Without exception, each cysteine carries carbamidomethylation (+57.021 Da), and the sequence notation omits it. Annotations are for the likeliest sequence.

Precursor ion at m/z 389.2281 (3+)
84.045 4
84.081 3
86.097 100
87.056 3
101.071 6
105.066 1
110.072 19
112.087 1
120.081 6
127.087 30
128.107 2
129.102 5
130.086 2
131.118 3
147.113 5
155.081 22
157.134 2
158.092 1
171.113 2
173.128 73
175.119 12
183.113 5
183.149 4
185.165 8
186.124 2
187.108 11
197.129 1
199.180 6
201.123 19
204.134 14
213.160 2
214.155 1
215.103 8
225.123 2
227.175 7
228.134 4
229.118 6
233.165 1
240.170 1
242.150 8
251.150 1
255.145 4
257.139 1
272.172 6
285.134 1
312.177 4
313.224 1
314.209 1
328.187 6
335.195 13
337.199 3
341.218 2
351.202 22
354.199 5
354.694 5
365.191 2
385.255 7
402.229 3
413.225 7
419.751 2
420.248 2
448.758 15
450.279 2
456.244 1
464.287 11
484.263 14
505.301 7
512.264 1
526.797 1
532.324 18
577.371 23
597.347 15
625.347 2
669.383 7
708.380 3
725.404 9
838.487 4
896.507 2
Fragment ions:
175.119: y1
312.177: y2
413.225: y3
484.263: y4
597.347: y5
725.404: y6
838.487: y7
419.751: y7(2+)
526.797: y9(2+)
229.118: b2
328.187: b3
158.092: y1-17
708.380: y6-17
354.199: y6-18(2+)
354.694: y6-17(2+)
201.123: a2
341.218: int. VLQ
456.244: int. DVLQ
84.045: Q-17 immonium
86.097: L/I immonium
101.071: Q immonium
110.072: H immonium
112.087: R-17 immonium
420.248: y7(2+) isotope
Rank 1: LDVLQLATHR
ID confidence: near certain
Molecular formula: C51H88N16O15; Cleavages seen: 9 of 9
Apparently also in the isolation window: SIILFGK, 2+, precursor 389.25. Ions: y1 147.113, y2 204.134, b3 314.209, y3 351.202, y4 464.287, y5 577.371

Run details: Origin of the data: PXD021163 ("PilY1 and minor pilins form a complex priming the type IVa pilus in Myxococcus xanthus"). Organism: Myxococcus xanthus DK 1622. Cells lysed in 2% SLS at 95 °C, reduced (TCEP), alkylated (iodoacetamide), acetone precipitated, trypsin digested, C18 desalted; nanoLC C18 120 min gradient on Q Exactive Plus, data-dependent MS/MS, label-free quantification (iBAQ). The sample: strain: DK1622 derivative. Protease: trypsin.